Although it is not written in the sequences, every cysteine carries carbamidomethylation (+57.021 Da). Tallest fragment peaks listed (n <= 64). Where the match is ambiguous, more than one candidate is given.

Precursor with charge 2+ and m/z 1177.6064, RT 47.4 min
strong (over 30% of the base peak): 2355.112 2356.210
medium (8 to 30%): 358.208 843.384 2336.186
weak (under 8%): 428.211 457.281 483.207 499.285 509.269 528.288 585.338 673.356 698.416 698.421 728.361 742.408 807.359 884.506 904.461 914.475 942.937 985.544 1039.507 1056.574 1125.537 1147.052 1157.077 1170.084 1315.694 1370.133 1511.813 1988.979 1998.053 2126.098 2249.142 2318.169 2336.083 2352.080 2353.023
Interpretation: LDQGLSGGDPVGTTATWIQVPNK [0.99]
Modified residues: none; Calculated mass: 2353.1914 Da; Intensity explained: 24%; Bonds covered: 13 of 22; Protein match: DUF839 domain-containing protein (D1632_10020, A0A3M7LEI0); Species: Chryseobacterium nematophagum; Residues the ladder does not order: L1-D2, G4-L5, S6-G8, P10-V11, G12-T14, P21-K23
Annotated peaks:
843.384,b(9)
358.208,y(3)
585.338,y(5)
1039.507,b(11)
698.421,y(6)
2126.098,y(21)
1315.694,y(12)
728.361,b(8)
457.281,y(4)
985.544,y(8)
1998.053,y(20)
1511.813,y(14)
884.506,y(7)
1056.574,y(9)
914.475,y(18)++
509.269,b(5)-H2O

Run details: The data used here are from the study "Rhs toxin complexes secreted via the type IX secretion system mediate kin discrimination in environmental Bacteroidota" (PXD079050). Taxon: Chryseobacterium nematophagum. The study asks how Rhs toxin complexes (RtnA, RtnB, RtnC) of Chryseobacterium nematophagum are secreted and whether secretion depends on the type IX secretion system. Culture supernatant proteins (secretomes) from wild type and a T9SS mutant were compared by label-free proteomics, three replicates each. Cleaved with trypsin. The spectra were recorded on timsTOF HT.